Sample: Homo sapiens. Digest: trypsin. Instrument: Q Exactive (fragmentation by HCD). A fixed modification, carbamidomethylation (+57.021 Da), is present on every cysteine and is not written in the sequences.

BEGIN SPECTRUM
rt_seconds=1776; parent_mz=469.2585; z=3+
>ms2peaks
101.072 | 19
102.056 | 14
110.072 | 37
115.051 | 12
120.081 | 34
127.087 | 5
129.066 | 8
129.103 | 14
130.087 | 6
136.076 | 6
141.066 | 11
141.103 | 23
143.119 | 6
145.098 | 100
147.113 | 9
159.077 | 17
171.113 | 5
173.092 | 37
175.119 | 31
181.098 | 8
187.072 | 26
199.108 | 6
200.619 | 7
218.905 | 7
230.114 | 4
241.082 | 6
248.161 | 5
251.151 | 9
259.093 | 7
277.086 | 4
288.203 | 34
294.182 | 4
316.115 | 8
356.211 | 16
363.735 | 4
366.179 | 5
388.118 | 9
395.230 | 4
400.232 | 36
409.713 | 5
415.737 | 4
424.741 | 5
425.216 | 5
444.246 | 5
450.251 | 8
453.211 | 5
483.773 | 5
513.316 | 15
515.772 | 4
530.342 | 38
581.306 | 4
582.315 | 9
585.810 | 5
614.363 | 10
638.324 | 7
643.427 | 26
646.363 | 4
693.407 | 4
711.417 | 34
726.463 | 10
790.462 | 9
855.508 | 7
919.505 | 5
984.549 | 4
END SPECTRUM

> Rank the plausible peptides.
  K[+114.0429]SDLHPTLPAGR, probability 99%

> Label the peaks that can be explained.
ion	m/z
H immonium	110.072
y1	175.119
y4++	200.619
y7++	356.211
internal DLH	366.179
y4	400.232
y8-H2O++	415.737
y8++	424.741
internal SDLH	453.211
y5	513.316
y11++	582.315
y6	614.363
y7-H2O	693.407
y7	711.417

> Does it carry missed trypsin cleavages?
No, none.

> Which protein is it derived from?
Cell cycle control protein 50A (TMEM30A, Q9NV96), residues 279 to 290.

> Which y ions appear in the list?
y1, y4, y5, y6, y7, y8 and y11.